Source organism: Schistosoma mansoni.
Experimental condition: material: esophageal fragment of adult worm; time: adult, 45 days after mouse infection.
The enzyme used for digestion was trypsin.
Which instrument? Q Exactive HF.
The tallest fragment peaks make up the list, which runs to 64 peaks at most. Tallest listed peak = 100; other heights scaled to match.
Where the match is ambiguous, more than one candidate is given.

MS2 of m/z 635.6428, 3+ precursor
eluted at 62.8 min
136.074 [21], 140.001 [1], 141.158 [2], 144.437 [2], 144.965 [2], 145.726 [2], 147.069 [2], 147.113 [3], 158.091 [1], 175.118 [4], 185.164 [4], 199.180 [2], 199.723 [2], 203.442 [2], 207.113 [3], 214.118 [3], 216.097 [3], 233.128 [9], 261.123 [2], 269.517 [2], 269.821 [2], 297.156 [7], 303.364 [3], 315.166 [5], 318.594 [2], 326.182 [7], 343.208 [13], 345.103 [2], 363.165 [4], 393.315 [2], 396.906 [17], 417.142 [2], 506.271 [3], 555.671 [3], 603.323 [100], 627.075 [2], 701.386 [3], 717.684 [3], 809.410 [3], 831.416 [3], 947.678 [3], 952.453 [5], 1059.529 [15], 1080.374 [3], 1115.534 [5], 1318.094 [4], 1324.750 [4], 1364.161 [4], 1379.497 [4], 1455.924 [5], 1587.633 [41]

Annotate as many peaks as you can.
603.323 y_5, 136.074 imm Y, 343.208 y_3, 233.128 internal-PY-CO, 326.182 y_3-NH3, 297.156 b_3-H2O, 315.166 b_3, 952.453 y_8, 363.165 internal-YAQ, 175.118 y_1, 506.271 y_4, 214.118 b_2, 216.097 internal-NT, 261.123 internal-PY, 158.091 y_1-NH3

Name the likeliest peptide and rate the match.
VNTIYAQYFSDPYPAR (high)

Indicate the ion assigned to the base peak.
m/z 603.323 corresponds to y_5, i.e. the last 5 residues (PYPAR), charge 1+.

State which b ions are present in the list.
b2 and b3.

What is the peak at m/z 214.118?
m/z 214.118 is assigned as b_2, that is, the first 2 residues (VN), charge 1+.

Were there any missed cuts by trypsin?
It has none.